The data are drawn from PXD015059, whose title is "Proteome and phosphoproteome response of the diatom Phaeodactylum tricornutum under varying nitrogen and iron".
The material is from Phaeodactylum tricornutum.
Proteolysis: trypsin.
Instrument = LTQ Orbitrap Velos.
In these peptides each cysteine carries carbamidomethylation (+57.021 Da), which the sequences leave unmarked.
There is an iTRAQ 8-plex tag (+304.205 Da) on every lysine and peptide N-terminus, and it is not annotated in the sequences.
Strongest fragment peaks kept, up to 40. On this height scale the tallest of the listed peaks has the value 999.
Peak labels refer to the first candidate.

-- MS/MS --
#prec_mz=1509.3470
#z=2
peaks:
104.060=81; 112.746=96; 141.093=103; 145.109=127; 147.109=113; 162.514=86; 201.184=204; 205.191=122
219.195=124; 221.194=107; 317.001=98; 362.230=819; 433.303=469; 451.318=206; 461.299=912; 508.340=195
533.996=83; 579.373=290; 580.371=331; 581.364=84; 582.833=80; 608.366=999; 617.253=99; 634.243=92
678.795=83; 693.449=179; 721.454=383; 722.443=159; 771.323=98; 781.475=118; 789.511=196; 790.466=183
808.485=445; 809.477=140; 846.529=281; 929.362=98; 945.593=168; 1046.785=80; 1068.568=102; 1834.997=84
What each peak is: 451.318 y1, 508.340 y2, 579.373 y3, 789.511 y5, 846.529 y6, 945.593 y7, 362.230 b1, 461.299 b2, 608.366 b3, 721.454 b4, 808.485 b5, 790.466 b5-H2O, 433.303 a2, 580.371 a3
Potential peptides:
1. GVFISPYSSEFDNILVVGPIAGK 99%
Molecular formula: C127[13C]14H221N31[15N]2O39
Precursor mass error: +2.0 ppm
Share of listed intensity explained: 67%
Bonds covered: 11 of 22
From protein: Cytochrome f (petA, A0T0C9)
Protein's organism: Phaeodactylum tricornutum
Precursor neutral mass: 3016.679 Da
Order taken from the database: P6-V16, P19-I20